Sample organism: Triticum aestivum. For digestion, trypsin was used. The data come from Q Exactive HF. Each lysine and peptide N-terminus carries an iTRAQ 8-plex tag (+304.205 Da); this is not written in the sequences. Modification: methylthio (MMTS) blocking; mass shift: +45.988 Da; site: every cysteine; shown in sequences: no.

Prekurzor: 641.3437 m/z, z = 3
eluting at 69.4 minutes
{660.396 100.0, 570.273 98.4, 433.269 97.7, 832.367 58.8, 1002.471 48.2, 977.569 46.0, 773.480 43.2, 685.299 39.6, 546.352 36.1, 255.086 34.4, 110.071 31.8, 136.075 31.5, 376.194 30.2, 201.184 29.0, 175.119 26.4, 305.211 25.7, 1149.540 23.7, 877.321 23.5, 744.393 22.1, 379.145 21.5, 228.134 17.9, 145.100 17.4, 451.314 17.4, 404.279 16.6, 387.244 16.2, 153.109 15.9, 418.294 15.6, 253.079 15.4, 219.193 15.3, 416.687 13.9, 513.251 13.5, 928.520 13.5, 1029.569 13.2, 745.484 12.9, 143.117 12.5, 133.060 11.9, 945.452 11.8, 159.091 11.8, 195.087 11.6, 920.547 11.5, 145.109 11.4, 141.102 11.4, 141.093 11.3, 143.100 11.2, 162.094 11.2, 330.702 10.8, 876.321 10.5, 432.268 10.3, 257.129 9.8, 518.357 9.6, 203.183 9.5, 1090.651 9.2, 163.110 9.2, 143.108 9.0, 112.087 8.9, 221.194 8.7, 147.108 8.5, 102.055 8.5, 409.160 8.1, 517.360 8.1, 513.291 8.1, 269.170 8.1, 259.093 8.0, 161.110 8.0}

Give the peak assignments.
imm. H 110.071; imm. R-NH3 112.087; y1 175.119; int. GH 195.087; int. IN 228.134; y5++ 257.129; intact tag 305.211; y4 376.194; y8++ 416.687; b1 433.269; y5 513.251; a2 518.357; b2 546.352; y6 570.273; b3 660.396; y7 685.299; a4 745.484; b4 773.480; y8 832.367; b5 920.547; y9 945.452; b6 977.569; y10 1002.471; b7 1090.651; y11 1149.540

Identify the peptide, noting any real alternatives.
QINLFGIFDGHGGSR (99%)